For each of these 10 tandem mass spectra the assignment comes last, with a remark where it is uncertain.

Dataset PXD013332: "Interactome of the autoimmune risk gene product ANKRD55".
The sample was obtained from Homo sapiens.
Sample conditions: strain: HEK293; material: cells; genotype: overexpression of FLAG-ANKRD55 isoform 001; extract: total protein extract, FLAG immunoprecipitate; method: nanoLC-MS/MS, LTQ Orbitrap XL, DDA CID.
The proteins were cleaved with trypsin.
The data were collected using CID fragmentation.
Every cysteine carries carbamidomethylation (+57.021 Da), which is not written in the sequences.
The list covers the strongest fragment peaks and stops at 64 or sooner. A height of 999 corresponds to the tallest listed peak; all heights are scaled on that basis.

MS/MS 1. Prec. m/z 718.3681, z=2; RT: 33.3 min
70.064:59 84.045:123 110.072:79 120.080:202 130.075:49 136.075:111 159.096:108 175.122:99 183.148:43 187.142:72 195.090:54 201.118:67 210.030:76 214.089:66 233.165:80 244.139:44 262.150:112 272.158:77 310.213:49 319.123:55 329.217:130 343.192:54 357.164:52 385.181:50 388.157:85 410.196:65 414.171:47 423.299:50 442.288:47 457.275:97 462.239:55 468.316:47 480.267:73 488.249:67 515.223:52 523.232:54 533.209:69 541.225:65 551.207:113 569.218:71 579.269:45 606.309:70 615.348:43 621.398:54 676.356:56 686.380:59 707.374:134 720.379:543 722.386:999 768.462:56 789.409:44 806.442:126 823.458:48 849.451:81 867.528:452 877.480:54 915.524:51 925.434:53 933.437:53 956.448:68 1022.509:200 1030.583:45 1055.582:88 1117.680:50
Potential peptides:
1. KAKEDSGNKPM[Oxidation]SK - low
2. DFRPNKVSETSR - very low
Fragment ions (top candidate):
70.064,imm. P
84.045,imm. E-H2O
457.275,b4
720.379,y6

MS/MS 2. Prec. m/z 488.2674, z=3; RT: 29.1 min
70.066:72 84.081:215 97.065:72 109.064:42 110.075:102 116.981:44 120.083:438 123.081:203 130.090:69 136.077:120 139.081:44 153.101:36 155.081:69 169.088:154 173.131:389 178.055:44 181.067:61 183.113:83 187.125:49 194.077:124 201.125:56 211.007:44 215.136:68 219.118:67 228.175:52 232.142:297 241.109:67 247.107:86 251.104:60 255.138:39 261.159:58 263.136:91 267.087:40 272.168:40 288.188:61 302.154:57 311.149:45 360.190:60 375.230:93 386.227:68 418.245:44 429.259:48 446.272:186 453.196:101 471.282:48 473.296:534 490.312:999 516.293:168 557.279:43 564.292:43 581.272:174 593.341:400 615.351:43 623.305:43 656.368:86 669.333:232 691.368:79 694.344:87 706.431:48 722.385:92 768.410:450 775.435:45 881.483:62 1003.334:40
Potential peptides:
1. TIGHM[Oxidation]IRLYTNK - high
Molecular formula: C64H107N19O18S
Protein match: Beta-1,4-galactosyltransferase 6 (B4GALT6, Q9UBX8)
Fragment ions:
84.081,imm. K-NH3
136.077,imm. Y
215.136,b2
261.159,y2
263.136,y4++
669.333,b6

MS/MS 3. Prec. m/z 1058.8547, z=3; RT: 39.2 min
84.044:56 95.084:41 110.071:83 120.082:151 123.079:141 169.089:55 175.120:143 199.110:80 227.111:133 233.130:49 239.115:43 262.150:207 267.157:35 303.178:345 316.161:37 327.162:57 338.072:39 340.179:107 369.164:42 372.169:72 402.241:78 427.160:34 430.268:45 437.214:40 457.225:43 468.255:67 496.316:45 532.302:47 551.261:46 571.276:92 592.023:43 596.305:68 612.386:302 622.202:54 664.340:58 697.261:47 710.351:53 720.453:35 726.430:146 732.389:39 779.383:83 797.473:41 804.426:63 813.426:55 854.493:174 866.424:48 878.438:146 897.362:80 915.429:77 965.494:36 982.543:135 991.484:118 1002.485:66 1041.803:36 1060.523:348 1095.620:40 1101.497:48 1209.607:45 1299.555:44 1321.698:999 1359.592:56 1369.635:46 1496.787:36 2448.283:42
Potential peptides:
1. LDLDNSGSLSVEEFM[Oxidation]SLPELQQNPLVQR - high
Molecular formula: C136H220N36O49S
Protein match: Calcineurin subunit B type 1 (PPP3R1, P63098)
Fragment ions:
84.044,imm. E-H2O
120.082,imm. F
175.120,y1
303.178,y2
402.241,y3
457.225,b4
571.276,b5
596.305,int. PELQQ
612.386,y5
710.351,int. PELQQN
726.430,y6
854.493,y7
915.429,b9
982.543,y8
1002.485,b10
1095.620,y9
1321.698,y11

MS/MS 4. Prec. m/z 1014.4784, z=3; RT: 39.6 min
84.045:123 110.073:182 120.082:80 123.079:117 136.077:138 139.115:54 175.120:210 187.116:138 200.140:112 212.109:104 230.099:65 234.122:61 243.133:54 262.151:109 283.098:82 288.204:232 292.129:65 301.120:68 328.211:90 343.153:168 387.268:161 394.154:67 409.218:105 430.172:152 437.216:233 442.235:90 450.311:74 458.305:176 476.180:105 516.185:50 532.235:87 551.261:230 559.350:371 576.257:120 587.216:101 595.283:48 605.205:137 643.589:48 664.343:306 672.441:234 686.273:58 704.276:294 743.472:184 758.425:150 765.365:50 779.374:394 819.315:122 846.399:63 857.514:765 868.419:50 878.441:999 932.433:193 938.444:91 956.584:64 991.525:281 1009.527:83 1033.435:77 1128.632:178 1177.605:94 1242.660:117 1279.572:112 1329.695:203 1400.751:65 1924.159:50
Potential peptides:
1. GDSSEEVDLTM[Oxidation]VYQAASNGDVNALTAVIR - very high
Molecular formula: C126H205N35O50S
Protein match: Ankyrin repeat domain-containing protein 55 (ANKRD55, Q3KP44)
Fragment ions:
84.045,imm. E-H2O
136.077,imm. Y
175.120,y1
288.204,y2
328.211,y6-NH3++
387.268,y3
458.305,y4
559.350,y5
605.205,b6
672.441,y6
686.273,b7-H2O
704.276,b7
743.472,y7
819.315,b8
857.514,y8
956.584,y9
1033.435,b10
1128.632,y11
1242.660,y12
1329.695,y13
1400.751,y14

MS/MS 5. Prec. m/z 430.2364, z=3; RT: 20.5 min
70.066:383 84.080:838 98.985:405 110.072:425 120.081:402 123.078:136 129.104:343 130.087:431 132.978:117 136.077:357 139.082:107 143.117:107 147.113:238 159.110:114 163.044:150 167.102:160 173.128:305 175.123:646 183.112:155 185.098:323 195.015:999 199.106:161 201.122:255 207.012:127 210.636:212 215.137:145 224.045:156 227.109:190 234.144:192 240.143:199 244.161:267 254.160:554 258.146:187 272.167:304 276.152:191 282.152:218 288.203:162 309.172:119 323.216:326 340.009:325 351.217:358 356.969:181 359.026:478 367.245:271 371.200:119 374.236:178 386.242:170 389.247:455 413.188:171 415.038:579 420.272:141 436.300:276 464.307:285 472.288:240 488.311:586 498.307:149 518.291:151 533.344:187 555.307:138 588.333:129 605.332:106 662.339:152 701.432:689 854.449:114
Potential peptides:
1. KEGATQREIEK - high
Molecular formula: C53H93N17O20
Protein match: F-BAR domain only protein 2 (FCHO2, Q0JRZ9)
Fragment ions:
84.080,imm. K-NH3
129.104,y1-H2O
130.087,y1-NH3
147.113,y1
258.146,b2
276.152,y2
389.247,y3
518.291,y4

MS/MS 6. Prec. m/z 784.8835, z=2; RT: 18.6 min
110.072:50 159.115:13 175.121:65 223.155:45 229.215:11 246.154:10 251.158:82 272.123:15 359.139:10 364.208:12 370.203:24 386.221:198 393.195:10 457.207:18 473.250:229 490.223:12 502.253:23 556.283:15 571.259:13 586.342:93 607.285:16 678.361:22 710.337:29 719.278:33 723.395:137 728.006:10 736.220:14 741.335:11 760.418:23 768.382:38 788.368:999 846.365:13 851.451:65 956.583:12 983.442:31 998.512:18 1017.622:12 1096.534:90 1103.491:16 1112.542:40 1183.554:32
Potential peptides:
1. DGVPAMEWPGPKER - high
Molecular formula: C69H105N19O21S
Protein match: Dual oxidase 2 (DUOX2, Q9NRD8)
Fragment ions:
175.121,y1
272.123,b3
556.283,y9-H2O++
571.259,b6
586.342,y5
851.451,y7-H2O
983.442,b9
998.512,y8
1112.542,y9-NH3
1183.554,y10-NH3

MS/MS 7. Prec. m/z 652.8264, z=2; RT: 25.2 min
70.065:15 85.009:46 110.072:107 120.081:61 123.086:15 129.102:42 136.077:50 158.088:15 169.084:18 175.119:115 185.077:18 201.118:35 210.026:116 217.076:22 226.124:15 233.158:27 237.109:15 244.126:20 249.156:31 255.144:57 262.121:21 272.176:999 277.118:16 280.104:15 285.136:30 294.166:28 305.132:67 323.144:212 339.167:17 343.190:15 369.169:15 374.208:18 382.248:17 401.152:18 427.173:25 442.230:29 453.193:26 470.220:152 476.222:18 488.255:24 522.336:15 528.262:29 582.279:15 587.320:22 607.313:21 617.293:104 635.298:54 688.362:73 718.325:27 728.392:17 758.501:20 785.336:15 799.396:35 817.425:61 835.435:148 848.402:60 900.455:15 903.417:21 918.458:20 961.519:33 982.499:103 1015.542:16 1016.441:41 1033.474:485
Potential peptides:
1. ANHFFTVTDPR - very high
Molecular formula: C59H85N17O17
Protein match: Sideroflexin-1 (SFXN1, Q9H9B4)
Fragment ions:
70.065,imm. P
110.072,imm. H
120.081,imm. F
175.119,y1
255.144,y2-NH3
272.176,y2
285.136,int. HF
294.166,y5++
305.132,b3-H2O
323.144,b3
453.193,b4-NH3
470.220,b4
488.255,y4
587.320,y5
617.293,b5
688.362,y6
718.325,b6
799.396,b7-H2O
817.425,y7-H2O
835.435,y7
900.455,b8-H2O
918.458,b8
982.499,y8
1016.441,b9-NH3
1033.474,b9

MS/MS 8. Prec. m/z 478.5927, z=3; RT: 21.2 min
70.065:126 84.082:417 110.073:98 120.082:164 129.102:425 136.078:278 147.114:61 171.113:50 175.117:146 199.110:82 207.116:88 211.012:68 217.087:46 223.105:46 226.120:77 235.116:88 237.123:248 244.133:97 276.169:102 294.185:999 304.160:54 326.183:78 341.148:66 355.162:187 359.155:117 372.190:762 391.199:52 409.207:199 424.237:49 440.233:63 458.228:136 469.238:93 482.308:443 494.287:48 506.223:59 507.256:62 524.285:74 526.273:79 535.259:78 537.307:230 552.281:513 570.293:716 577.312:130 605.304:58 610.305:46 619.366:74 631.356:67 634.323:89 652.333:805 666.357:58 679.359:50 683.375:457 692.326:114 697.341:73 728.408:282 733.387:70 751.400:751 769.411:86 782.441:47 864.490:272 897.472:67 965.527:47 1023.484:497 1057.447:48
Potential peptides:
1. KGADPTLVDKDFK - very high
Molecular formula: C64H104N16O21
Protein match: Ankyrin repeat domain-containing protein 55 (ANKRD55, Q3KP44)
Fragment ions:
70.065,imm. P
84.082,imm. K-NH3
120.082,imm. F
129.102,y1-H2O
147.114,y1
171.113,int. PT-CO
199.110,int. PT
226.120,b5-H2O++
244.133,int. DK
294.185,y2
341.148,int. GADP
355.162,b4-NH3
372.190,b4
391.199,y3-H2O
409.207,y3
424.237,y7-NH3++
440.233,b9-H2O++
458.228,int. VDKD
469.238,b5
537.307,y4
552.281,b6-H2O
570.293,b6
634.323,y5-H2O
652.333,y5
666.357,b7-NH3
683.375,b7
733.387,y6-H2O
751.400,y6
782.441,b8
864.490,y7
897.472,b9
965.527,y8

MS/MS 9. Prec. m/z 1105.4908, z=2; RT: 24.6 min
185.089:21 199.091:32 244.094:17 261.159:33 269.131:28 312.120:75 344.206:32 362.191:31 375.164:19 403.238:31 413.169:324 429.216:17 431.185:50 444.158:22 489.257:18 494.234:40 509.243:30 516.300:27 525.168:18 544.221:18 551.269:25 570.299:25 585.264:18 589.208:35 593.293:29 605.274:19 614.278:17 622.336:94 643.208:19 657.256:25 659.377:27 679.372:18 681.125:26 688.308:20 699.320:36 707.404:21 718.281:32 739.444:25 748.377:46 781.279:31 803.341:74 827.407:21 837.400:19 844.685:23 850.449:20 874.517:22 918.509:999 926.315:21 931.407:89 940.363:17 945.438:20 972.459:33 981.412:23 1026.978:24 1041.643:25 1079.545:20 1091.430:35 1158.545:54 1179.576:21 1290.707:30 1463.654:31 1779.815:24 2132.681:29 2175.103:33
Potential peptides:
1. [Acetyl]-ADTTPNGPQGAGAVQFM[Oxidation]M[Oxidation]TNK - high
Molecular formula: C91H144N26O34S2
Protein match: Transmembrane protein 33 (TMEM33, P57088)
Fragment ions:
261.159,y2
312.120,b3-H2O
413.169,b4-H2O
431.185,b4
509.243,y4
699.320,y13-NH3++
803.341,y6
931.407,y7
981.412,b10
1158.545,y10
1779.815,y17

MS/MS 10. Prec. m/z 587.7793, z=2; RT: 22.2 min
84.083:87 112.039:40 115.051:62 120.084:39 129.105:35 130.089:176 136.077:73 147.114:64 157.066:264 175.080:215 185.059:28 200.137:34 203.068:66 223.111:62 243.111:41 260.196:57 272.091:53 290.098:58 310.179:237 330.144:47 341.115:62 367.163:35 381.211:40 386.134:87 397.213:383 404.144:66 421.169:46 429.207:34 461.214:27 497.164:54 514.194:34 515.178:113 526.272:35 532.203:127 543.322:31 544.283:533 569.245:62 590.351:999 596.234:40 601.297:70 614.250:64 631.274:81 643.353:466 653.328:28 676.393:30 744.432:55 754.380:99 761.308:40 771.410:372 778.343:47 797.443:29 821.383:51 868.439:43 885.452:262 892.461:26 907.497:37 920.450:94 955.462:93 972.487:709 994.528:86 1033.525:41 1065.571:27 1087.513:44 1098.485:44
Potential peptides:
1. SDSNQVFSYK - very high
Molecular formula: C51H75N13O19
Protein match: Ankyrin repeat domain-containing protein 55 (ANKRD55, Q3KP44)
Fragment ions:
120.084,imm. F
129.105,y1-H2O
130.089,y1-NH3
136.077,imm. Y
147.114,y1
185.059,b2-H2O
203.068,b2
243.111,int. NQ
272.091,b3-H2O
290.098,b3
310.179,y2
330.144,int. SNQ
386.134,b4-H2O
397.213,y3
404.144,b4
514.194,b5-H2O
515.178,b5-NH3
526.272,y4-H2O
532.203,b5
544.283,y4
614.250,b6-NH3
631.274,b6
643.353,y5
754.380,y6-NH3
761.308,b7-NH3
771.410,y6
778.343,b7
885.452,y7
955.462,y8-NH3
972.487,y8
1087.513,y9